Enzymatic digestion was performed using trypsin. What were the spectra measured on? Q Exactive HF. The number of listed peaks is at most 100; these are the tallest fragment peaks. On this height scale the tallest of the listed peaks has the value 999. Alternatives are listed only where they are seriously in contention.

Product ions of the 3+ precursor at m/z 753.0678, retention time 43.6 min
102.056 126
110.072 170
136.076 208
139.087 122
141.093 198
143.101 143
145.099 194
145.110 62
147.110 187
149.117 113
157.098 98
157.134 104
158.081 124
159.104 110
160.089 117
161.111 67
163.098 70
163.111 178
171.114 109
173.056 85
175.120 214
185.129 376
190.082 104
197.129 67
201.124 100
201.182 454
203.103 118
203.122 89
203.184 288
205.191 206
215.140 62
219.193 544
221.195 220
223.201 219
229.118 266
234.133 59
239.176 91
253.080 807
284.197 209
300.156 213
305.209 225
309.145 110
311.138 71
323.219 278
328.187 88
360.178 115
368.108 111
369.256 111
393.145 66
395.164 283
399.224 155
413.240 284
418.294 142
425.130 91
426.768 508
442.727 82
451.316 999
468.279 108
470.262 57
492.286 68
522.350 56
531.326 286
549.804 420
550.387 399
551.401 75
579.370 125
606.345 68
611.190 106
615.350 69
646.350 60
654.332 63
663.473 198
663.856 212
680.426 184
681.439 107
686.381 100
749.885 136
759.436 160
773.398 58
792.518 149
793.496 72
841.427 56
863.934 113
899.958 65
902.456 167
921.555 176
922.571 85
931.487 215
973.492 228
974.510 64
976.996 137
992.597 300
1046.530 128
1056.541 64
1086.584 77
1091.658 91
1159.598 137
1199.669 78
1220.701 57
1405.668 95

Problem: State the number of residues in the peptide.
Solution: Its length is 15 residues.

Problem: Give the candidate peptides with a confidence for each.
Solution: {"[iTRAQ8plex]-K[iTRAQ8plex]DMDLDGDLDALTAR": "very high"}

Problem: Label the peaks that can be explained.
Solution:
  175.12 y1
  369.26 b1++
  426.77 b2++
  492.29 b3++
  531.33 y5
  549.80 b4++
  606.35 b5++
  646.35 y6
  663.86 b6++
  749.89 b8++
  759.44 y7
  863.93 b10++
  931.49 y9
  1046.53 y10
  1159.60 y11
  1405.67 y13

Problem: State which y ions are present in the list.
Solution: y1, y5, y6, y7, y9, y10, y11 and y13.

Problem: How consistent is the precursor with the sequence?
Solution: The calculated m/z equals 753.0700; accordingly, the error equals -2.9 ppm.

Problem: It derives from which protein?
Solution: VCBS repeat-containing protein (C7M84_000906, A0A423TV85), residues 169 to 183; number of other genes with the same peptide: 1.